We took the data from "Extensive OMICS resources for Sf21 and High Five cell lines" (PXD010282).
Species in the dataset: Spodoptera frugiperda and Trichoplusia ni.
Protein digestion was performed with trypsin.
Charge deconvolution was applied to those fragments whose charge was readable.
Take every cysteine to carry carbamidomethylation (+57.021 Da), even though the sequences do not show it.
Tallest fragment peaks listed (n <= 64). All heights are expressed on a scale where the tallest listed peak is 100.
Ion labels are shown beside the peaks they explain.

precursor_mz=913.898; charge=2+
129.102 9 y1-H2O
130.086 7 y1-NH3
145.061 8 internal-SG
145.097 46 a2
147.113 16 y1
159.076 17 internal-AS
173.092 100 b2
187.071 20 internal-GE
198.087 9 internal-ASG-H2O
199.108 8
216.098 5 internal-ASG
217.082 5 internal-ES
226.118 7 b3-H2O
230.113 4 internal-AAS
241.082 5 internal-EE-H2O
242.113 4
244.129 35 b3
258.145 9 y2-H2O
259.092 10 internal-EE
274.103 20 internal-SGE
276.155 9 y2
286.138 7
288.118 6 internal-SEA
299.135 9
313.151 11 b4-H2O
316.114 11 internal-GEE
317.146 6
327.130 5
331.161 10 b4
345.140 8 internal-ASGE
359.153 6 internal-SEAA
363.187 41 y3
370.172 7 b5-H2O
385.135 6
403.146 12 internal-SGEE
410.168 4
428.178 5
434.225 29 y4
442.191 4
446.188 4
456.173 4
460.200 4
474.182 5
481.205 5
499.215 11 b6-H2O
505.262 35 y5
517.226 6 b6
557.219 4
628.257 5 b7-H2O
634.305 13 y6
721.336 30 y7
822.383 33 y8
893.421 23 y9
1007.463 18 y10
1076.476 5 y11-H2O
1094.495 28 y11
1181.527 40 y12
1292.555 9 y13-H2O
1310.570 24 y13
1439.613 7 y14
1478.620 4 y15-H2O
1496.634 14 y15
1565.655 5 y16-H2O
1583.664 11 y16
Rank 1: TAASGEESSNATSEAASEK
Probability: 99%
Monoisotopic mass: 1825.7814 Da
Matched intensity: 91%
Backbone bonds with an ion: 17 of 18
Observed mass: 1825.781 Da
Order not shown by the fragments: T1-A2